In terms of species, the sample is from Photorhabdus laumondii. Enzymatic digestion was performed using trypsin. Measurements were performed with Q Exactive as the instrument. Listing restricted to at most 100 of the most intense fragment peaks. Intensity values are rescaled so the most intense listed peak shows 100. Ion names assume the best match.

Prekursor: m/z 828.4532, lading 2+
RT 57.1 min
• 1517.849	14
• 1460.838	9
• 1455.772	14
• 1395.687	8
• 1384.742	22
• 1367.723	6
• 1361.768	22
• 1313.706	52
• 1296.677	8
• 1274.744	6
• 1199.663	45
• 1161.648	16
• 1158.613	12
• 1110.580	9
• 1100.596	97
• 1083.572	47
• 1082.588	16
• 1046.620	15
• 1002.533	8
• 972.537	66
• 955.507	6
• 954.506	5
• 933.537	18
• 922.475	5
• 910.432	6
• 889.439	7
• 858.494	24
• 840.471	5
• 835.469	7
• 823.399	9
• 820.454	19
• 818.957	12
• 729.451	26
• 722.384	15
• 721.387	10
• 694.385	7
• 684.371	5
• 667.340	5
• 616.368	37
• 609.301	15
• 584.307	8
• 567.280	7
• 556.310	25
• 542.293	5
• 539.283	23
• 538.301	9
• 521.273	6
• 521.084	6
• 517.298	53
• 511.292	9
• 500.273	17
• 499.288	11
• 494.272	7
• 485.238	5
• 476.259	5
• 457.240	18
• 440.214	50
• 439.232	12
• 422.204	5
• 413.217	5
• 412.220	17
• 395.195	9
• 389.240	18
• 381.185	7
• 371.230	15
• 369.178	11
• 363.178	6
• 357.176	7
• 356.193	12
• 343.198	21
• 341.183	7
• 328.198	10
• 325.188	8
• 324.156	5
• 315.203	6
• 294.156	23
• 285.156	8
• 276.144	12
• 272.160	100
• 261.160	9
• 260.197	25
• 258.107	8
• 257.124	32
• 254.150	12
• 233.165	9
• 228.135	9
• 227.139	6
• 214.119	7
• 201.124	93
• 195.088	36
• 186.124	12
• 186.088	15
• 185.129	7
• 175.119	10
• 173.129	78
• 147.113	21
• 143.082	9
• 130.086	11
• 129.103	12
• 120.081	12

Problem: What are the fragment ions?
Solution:
m/z 129.103: y1-H2O
m/z 130.086: y1-NH3
m/z 143.082: int. AA
m/z 147.113: y1
m/z 173.129: a2
m/z 185.129: int. LA
m/z 186.088: int. AN
m/z 186.124: int. NV-CO
m/z 201.124: b2
m/z 214.119: int. NV
m/z 228.135: int. VQ
m/z 254.150: b3-H2O
m/z 257.124: int. AAN
m/z 258.107: int. QE
m/z 260.197: y2
m/z 272.160: b3
m/z 285.156: int. ANV
m/z 315.203: a4
m/z 325.188: b4-H2O
m/z 343.198: b4
m/z 356.193: int. AANV
m/z 357.176: int. NEL
m/z 371.230: y3-H2O
m/z 389.240: y3
m/z 413.217: int. ANVQ
m/z 439.232: b5-H2O
m/z 440.214: b5-NH3
m/z 457.240: b5
m/z 485.238: int. QNEL
m/z 499.288: y4-H2O
m/z 500.273: y4-NH3
m/z 517.298: y4
m/z 538.301: b6-H2O
m/z 539.283: b6-NH3
m/z 542.293: y9-NH3^2
m/z 556.310: b6
m/z 616.368: y5
m/z 667.340: b7-NH3
m/z 684.371: b7
m/z 729.451: y6
m/z 858.494: y7
m/z 910.432: b9-NH3
m/z 955.507: y8-NH3
m/z 972.537: y8
m/z 1082.588: y9-H2O
m/z 1083.572: y9-NH3
m/z 1100.596: y9
m/z 1199.663: y10
m/z 1296.677: y11-NH3
m/z 1313.706: y11
m/z 1367.723: y12-NH3
m/z 1384.742: y12
m/z 1455.772: y13

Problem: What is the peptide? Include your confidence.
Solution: SLAANVQNELVQELK
Match probability: 99%
Probable second peptide in the scan: HGVSLDIIVTSTGLSR (2+, m/z 827.96): y1 175.119, b2 195.088, b3 294.156, b4 381.185, b5 494.272, b6 609.301, y7 721.387, b7 722.384, y8 820.454, b8 835.469, y9 933.537, y10 1046.620, y11 1161.648, y12 1274.744, y13 1361.768, y14 1460.838, y15 1517.849